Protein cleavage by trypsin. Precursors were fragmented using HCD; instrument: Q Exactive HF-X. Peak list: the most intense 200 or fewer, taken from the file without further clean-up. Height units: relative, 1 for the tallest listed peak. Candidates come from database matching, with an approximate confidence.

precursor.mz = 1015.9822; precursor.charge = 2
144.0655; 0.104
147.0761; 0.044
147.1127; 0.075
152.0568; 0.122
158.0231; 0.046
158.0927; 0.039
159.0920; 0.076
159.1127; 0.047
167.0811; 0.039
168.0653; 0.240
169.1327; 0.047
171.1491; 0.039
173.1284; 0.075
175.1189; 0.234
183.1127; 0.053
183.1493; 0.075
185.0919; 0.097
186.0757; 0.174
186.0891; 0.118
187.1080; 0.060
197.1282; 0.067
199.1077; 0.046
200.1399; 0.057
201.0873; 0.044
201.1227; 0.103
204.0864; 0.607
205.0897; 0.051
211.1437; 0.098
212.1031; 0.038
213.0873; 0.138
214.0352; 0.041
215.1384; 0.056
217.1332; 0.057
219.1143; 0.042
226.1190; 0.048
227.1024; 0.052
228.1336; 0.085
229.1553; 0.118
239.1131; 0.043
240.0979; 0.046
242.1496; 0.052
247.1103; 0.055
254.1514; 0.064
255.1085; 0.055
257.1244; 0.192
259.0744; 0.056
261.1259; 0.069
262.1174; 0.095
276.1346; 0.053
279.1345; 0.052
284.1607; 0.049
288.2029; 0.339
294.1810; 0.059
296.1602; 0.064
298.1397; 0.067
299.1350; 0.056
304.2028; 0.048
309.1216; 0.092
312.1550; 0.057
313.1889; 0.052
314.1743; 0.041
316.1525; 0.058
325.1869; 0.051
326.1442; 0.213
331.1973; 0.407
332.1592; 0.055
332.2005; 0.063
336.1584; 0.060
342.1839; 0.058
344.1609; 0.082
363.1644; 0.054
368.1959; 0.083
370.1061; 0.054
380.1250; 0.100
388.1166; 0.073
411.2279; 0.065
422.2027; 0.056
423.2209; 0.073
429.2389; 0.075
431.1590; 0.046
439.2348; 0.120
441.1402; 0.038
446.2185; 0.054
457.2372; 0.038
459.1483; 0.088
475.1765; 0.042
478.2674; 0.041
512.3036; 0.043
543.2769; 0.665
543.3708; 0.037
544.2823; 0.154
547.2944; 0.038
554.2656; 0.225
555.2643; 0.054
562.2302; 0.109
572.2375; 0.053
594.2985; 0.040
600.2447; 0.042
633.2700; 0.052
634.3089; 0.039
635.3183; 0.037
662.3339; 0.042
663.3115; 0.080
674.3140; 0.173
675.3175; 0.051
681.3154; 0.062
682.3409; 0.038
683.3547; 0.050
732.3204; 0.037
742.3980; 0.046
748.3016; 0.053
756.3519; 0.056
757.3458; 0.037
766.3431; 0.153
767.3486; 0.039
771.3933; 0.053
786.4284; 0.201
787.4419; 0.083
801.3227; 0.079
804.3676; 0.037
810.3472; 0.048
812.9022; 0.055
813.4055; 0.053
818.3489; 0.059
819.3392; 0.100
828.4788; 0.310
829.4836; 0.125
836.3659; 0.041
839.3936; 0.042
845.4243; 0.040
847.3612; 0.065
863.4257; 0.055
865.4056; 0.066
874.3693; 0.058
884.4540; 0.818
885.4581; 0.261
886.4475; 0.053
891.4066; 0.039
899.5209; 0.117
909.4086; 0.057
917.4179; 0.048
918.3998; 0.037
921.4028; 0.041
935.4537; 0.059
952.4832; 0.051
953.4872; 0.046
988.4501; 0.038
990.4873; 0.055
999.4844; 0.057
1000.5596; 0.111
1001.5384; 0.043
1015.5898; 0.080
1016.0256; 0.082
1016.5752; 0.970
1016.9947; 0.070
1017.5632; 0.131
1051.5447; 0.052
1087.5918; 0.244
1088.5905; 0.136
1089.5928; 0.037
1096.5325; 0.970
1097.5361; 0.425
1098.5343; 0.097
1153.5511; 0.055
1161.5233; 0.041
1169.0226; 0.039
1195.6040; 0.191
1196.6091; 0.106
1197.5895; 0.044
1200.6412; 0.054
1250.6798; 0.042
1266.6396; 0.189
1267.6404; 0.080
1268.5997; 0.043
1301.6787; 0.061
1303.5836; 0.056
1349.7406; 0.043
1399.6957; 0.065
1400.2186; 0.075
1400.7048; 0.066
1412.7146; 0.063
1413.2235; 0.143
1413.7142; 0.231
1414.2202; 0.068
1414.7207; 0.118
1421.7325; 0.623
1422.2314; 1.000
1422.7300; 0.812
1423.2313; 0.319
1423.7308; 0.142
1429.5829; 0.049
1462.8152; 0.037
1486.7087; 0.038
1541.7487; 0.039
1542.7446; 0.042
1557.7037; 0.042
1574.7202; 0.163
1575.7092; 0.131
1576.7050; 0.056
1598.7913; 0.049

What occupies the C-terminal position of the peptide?
Lysine (K).

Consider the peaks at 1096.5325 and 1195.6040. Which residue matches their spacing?
Delta = 99.0715; match: valine (V) (residue mass 99.0684).

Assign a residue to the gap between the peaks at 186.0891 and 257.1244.
With a residue mass of 71.0371, alanine (A) matches the gap of 71.0353.

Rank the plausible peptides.
ANASIC(cm)FAVPDPLMPDPSK (0.99)

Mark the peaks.
y10 1096.5325 | y8 884.4540 | y5 543.2769 | y10 iso1 1097.5361 | y3 331.1973 | y8 iso1 885.4581 | internal PDPLM 554.2656 | b4-H2O 326.1442 | b3 257.1244 | y11 1195.6040 | y12 1266.6396 | y6 674.3140 | y14 1574.7202 | y5 iso1 544.2823 | internal PLMP 439.2348 | b2 186.0891 | y11 iso1 1196.6091 | b8-NH3 819.3392 | internal C(cm)FA 380.1250 | y10 iso2 1098.5343 | y12 iso1 1267.6404 | y1 147.1127 | internal PDPL 423.2209 | y3 iso1 332.2005 | b8-H2O 818.3489 | internal PLM 342.1839 | y9 999.4844 | internal VPD 312.1550 | internal PDPLM iso1 555.2643 | b7-NH3 748.3016 | y3-H2O 313.1889 | y6 iso1 675.3175 | b9-H2O 917.4179 | b3-NH3 240.0979 | b3-H2O 239.1131 | b6-H2O 600.2447 | y14-NH3 1557.7037 | y3-NH3 314.1743 | b8 836.3659 | a2 158.0927 | b5 457.2372 | b9-NH3 918.3998

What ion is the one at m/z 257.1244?
Ion: b3. m/z: 257.1244. Corresponds to the first 3 residues (ANA), charge 1+.